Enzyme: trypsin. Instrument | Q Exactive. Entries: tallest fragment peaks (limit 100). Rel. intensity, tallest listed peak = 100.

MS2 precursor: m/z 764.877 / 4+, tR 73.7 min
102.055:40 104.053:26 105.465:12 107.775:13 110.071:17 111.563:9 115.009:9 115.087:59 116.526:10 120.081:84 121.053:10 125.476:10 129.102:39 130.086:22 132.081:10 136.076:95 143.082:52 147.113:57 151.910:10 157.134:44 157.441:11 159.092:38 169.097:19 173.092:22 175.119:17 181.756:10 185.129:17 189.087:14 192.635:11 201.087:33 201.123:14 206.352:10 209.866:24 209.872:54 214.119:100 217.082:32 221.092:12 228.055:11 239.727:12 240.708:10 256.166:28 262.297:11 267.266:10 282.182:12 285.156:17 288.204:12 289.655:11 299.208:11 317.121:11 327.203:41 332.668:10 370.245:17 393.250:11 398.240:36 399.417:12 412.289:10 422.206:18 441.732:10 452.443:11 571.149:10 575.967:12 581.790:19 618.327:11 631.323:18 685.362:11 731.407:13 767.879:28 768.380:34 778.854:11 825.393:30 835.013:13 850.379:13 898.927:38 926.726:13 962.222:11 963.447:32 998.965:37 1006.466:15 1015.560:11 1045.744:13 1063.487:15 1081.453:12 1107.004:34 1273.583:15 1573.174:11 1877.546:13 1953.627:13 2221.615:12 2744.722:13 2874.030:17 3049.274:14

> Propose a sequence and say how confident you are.
AAALALGYLSEAEFDSWVRPEQMVGSMK
Confidence: 0.99

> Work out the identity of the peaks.
102.055: imm. E
104.053: imm. M
115.087: a2
120.081: imm. F
129.102: y1-18
130.086: y1-17
136.076: imm. Y
143.082: b2
147.113: y1
157.134: internal AL-28
159.092: imm. W
173.092: internal EA-28
185.129: internal AL
189.087: internal SE-28
201.087: internal EA
201.123: internal LS
214.119: b3
217.082: internal SE
221.092: internal GY
256.166: internal AAL
299.208: a4
327.203: b4
370.245: a5
398.240: b5
422.206: y4
581.790: y10^2
631.323: y11^2
731.407: b8
767.879: y13^2
768.380: y13^2 M+1
825.393: y14^2
898.927: y15^2
963.447: y16^2
998.965: y17^2
1006.466: y9
1063.487: y18^2
1107.004: y19^2
1273.583: y22^2

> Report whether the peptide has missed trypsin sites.
No.

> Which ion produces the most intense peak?
What appears at m/z 214.119 is b3, namely the first 3 residues (AAA), charge 1+.

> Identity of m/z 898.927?
That peak, m/z 898.927, is y15^2: the last 15 residues (FDSWVRPEQMVGSMK), charge 2+.

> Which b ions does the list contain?
b2, b3, b4, b5 and b8.